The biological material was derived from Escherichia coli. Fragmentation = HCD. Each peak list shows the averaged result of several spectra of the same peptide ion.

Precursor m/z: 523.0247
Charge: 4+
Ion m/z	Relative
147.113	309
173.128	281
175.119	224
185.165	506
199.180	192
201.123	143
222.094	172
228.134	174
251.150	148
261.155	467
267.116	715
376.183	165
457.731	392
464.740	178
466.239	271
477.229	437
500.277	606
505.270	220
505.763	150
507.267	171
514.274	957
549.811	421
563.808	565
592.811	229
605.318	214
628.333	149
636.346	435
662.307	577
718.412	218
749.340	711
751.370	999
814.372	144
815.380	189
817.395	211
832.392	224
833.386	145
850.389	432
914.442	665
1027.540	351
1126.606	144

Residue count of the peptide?
It contains 20 residues.

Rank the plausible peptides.
KADEKGADVLVLTSGQTDNK, 99%

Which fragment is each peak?
* 147.113 = y1+ +K
* 261.155 = y2+ +N
* 376.183 = y3+ +D
* 477.229 = y4+ +T
* 662.307 = y6+ +GQ
* 749.340 = y7+ +S
* 850.389 = y8+ +T
* 815.380 = b8+
* 457.731 = b9++ +V
* 1027.540 = b10+ +L
* 514.274 = b10++
* 1126.606 = b11+ +V
* 563.808 = b11++
* 505.270 = b10-H2O++
* 505.763 = b10-NH3++

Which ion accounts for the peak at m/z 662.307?
m/z 662.307 is identified as y6+, representing the last 6 residues (GQTDNK), charge 1+.

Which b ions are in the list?
b8, b9, b10 and b11.